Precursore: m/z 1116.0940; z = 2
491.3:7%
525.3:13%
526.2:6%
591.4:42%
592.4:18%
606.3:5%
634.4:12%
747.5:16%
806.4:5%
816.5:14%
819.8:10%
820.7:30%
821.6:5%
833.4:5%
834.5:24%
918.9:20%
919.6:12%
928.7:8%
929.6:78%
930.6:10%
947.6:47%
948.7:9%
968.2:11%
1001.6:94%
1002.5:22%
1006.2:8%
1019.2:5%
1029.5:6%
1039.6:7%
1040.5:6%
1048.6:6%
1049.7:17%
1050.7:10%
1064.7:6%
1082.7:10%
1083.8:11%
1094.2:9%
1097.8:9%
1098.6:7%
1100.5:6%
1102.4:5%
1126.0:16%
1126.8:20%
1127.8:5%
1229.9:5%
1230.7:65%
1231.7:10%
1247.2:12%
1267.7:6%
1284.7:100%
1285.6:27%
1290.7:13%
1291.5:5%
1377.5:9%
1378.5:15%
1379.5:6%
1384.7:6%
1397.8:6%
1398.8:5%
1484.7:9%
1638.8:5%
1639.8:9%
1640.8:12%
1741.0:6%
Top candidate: (tmtpro)-SVTIQAPGEPLLDNESTR
Match confidence: medium, 75%
Other possibilities: (tmtpro)-SVTIQAPGPELLDNESTR (very low, 10%); none of these (very low, 15%)
These differ by one swap of neighbours.
Fragment assignments for the first candidate:
- y5, 606.3
- y7, 834.5
- y8, 947.6
- y11, 1230.7
- y15, 1639.8
- y15²⁺, 820.7
- y16, 1741.0
- b2, 491.3
- b5, 833.4
- b7, 1001.6
- b10, 1284.7
- b11, 1397.8
- y8-H2O, 929.6
- b10-NH3, 1267.7
- b5-NH3 or y7-H2O, 816.5
- y8-H2O M+1, 930.6
- y8 M+1, 948.7
- b7 M+1, 1002.5
- y11 M+1, 1231.7
- b10 M+1, 1285.6
- y15 M+1, 1640.8

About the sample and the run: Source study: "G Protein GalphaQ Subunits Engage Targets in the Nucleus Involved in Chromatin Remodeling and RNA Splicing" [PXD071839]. This sample is of Homo sapiens origin. Sample details: strain: HEK293A; material: cells; extract: streptavidin pulldown of biotinylated proteins; multiplexed conditions: Galphaq(Q209L)-TurboID, Galphaq(wild type)-TurboID, TurboID-CaaX control. Enzyme used for proteolysis: trypsin. Instrument: Orbitrap Fusion, CID. Low-resolution MS/MS; allow 0.5 m/z on fragment masses.